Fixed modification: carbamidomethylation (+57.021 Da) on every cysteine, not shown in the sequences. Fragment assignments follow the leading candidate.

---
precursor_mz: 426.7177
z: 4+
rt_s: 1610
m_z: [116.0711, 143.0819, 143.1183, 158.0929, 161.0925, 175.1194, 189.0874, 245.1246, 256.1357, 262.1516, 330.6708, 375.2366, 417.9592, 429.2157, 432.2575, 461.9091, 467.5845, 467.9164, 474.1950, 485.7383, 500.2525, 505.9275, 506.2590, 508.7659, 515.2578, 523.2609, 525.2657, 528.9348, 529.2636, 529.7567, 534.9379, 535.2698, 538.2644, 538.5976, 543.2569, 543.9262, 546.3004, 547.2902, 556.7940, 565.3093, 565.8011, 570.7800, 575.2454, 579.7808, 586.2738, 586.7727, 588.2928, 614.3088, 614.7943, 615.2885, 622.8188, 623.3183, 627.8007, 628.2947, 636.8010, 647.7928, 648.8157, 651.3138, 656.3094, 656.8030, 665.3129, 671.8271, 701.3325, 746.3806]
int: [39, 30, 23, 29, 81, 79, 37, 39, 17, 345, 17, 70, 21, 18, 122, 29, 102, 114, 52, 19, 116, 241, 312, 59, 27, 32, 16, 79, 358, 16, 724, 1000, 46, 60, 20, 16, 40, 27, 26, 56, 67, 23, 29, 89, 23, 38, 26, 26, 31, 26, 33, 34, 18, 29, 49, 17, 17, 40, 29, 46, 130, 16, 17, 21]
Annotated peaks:
| m/z | ion |
|---|---|
| 175.1194 | y1 |
| 262.1516 | y2 |
| 375.2366 | y3 |
| 432.2575 | y4 |
| 546.3004 | y5 |
| 746.3806 | y7 |
| 508.7659 | y9++ |
| 565.3093 | y10++ |
| 622.8188 | y11++ |
| 467.5845 | y12+++ |
| 505.9275 | y13+++ |
| 534.9379 | y14+++ |
| 189.0874 | b2 |
| 575.2454 | b5 |
| 515.2578 | b9++ |
| 579.7808 | b10++ |
| 636.8010 | b11++ |
| 665.3129 | b12++ |
| 158.0929 | y1-NH3 |
| 245.1246 | y2-NH3 |
| 500.2525 | y9-NH3++ |
| 556.7940 | y10-NH3++ |
| 614.3088 | y11-NH3++ |
| 570.7800 | b10-H2O++ |
| 627.8007 | b11-H2O++ |
| 628.2947 | b11-NH3++ |
| 656.3094 | b12-H2O++ |
| 656.8030 | b12-NH3++ |
| 161.0925 | a2 |
| 474.1950 | internal SDRD |
| 467.9164 | y12+++ 13C |
| 506.2590 | y13+++ 13C |
| 535.2698 | y14+++ 13C |
| 623.3183 | y11++ 13C |
Ranked matches:
  TSDRDLNRAENGLSR (confidence 99%)
PTMs: none
Formula: C66H114N26O27
Error: +4.1 ppm
Explained intensity: 78%
From protein: Cyclic nucleotide-gated channel alpha-3 (CNGA3, Q16281)
Taxon: Homo sapiens
Observed mass: 1702.842 Da
Order not fixed by the main ion series: N7-R8

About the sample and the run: The sample comes from Homo sapiens. The digestion used trypsin. Precursors were fragmented using HCD.